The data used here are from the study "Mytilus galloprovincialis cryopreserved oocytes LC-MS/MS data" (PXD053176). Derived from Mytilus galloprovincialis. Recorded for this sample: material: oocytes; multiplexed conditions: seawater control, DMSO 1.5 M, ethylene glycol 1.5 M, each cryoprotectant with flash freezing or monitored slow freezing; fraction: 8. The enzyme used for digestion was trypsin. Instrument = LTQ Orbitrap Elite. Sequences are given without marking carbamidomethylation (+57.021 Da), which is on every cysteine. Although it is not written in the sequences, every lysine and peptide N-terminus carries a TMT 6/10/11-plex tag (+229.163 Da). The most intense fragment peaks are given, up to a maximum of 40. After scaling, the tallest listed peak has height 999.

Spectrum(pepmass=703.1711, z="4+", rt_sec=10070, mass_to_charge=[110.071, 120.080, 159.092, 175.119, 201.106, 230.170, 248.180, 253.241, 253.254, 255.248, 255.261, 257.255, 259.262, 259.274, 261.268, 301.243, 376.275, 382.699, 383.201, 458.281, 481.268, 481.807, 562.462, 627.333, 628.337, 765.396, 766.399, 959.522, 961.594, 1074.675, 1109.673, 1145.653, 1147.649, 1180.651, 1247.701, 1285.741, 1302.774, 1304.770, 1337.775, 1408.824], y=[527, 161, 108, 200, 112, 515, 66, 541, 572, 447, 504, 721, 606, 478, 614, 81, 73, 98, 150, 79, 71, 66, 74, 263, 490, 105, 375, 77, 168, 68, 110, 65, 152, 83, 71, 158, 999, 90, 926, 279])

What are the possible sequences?
  VEKFFLDAVPMLGTKASLR [99%]

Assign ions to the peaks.
- y_1+ +R, 175.119
- y_7+, 961.594
- y_8+ +L, 1074.675
- y_10+ +PM, 1302.774
- b_2+ +VE, 458.281
- b_4++ +KF, 481.807
- b_5+ +F, 1109.673
- b_7+ +LD, 1337.775
- b_8+ +A, 1408.824
- y_10-NH3+, 1285.741
- a_1+, 301.243
- imm(F), 120.080
- intact tag, 230.170

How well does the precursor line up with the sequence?
The mass error is +0.3 ppm, as the calculated m/z is 703.1709.